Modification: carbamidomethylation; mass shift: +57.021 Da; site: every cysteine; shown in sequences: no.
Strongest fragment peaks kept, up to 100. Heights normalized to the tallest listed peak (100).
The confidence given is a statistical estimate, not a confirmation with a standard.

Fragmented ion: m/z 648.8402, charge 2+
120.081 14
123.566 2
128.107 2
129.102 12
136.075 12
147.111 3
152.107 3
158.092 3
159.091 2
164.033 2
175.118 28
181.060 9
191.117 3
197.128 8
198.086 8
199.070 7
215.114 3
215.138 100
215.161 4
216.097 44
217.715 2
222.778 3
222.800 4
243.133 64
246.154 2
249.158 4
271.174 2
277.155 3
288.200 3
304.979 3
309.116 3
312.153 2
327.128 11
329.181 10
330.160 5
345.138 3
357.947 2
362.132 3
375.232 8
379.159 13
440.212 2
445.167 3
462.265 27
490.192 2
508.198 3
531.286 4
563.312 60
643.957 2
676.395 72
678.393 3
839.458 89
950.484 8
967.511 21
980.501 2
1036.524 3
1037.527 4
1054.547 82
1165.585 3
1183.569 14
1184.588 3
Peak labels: {"175.118": "y1+ +R", "288.200": "y2+ +L", "375.232": "y3+ +S", "462.265": "y4+ +S", "563.312": "y5+ +T", "676.395": "y6+ +L", "839.458": "y7+ +Y", "967.511": "y8+ +Q", "1054.547": "y9+ +S", "243.133": "b2+ +LE", "330.160": "b3+ +S", "158.092": "y1-NH3+", "271.174": "y2-NH3+", "950.484": "y8-NH3+", "1037.527": "y9-NH3+", "1165.585": "y10-H2O+", "312.153": "b3-H2O+", "440.212": "b4-H2O+", "215.138": "a2+", "198.086": "int(SQ-H2O)", "216.097": "int(SQ)", "249.158": "int(YL-CO)", "277.155": "int(YL)", "327.128": "int(ESQ-H2O)", "345.138": "int(ESQ)", "379.159": "int(SQY)", "508.198": "int(ESQY)", "136.075": "imm. Y"}
Putative IDs:
1) LESQYLTSSLR, probability 0.99
PTMs: none
Chemical formula: C56H93N15O20
Monoisotopic mass: 1295.6721 Da
Precursor mass error: -4.8 ppm
Matched intensity: 83%
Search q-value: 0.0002
Protein's organism: Mus musculus
Observed mass: 1295.666 Da

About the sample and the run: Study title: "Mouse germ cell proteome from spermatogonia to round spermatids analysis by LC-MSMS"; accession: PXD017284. Material from Mus musculus was analysed. Sample details: material: male germ cells; fraction: fraction 3. The protease here was trypsin. Fragmentation was carried out by HCD, with Q Exactive HF as the instrument.